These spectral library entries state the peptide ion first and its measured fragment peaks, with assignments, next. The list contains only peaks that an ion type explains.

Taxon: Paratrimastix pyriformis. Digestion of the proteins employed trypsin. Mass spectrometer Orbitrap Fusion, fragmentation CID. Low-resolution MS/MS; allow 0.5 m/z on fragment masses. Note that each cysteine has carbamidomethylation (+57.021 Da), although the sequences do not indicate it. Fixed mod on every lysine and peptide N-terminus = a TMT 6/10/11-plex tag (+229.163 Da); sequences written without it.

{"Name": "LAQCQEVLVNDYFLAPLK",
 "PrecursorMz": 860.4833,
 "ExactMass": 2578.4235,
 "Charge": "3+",
 "ms2": [[376.30, 9.4, "y(1)"], [586.37, 99.6, "y(3)"], [587.46, 8.8, "y(3) 13C"], [657.45, 39.5, "y(4)"], [658.39, 2.9, "y(4) 13C"], [750.41, 7.8, "b(11)^2+"], [770.53, 13.5, "y(5)"], [831.94, 25.5, "b(12)^2+"], [905.60, 56.5, "b(13)^2+"], [917.60, 3.9, "y(6)"], [962.15, 54.9, "b(14)^2+"], [997.67, 100.0, "b(15)^2+"], [1058.54, 7.3, "b(7)"], [1171.74, 5.0, "b(8)"]]}
Match confidence: confident, 99%